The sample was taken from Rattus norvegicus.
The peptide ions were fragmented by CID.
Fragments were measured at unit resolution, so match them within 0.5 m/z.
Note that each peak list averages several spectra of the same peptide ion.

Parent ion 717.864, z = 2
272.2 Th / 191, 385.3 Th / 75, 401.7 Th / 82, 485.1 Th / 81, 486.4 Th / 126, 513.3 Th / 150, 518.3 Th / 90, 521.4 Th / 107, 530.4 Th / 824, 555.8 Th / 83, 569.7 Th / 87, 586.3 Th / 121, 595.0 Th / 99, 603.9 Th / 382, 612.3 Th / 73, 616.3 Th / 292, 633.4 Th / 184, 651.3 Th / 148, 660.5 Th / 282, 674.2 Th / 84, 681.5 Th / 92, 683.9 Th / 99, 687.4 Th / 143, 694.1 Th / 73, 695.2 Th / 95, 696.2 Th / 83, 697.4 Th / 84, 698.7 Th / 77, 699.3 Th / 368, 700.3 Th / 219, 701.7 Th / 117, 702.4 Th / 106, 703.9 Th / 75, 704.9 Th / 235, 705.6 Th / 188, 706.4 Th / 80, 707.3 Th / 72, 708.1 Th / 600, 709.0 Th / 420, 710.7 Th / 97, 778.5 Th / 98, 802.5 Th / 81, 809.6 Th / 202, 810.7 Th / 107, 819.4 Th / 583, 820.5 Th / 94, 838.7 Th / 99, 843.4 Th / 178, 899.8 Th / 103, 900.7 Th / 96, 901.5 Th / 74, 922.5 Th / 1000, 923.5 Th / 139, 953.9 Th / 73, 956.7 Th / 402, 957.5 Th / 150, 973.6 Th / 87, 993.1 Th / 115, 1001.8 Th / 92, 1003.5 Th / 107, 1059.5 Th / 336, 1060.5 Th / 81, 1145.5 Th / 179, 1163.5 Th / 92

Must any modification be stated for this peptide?
No modification to report.

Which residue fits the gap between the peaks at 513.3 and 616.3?
The step is 103.0; cysteine (C) has residue mass 103.0 and matches it.

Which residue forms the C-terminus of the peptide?
Arginine, i.e. R.

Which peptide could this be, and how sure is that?
DLFHCVSFTIPR
Confidence in the match: confident, 99%

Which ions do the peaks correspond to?
272.2 [y2], 385.3 [y3], 486.4 [y4], 513.3 [b4], 530.4 [y9 2+], 603.9 [y10 2+], 616.3 [b5], 633.4 [y5], 660.5 [y11 2+], 687.4 [a6], 697.4 [b6-H2O], 702.4 [y6-H2O], 802.5 [y7-NH3 or b7], 819.4 [y7], 820.5 [y7 M+1], 922.5 [y8], 923.5 [y8 M+1], 1059.5 [y9], 1060.5 [y9 M+1], 1145.5 [b10-H2O], 1163.5 [b10]

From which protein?
Alpha-1-inhibitor 3 (A1i3, P14046), residues 82 to 93.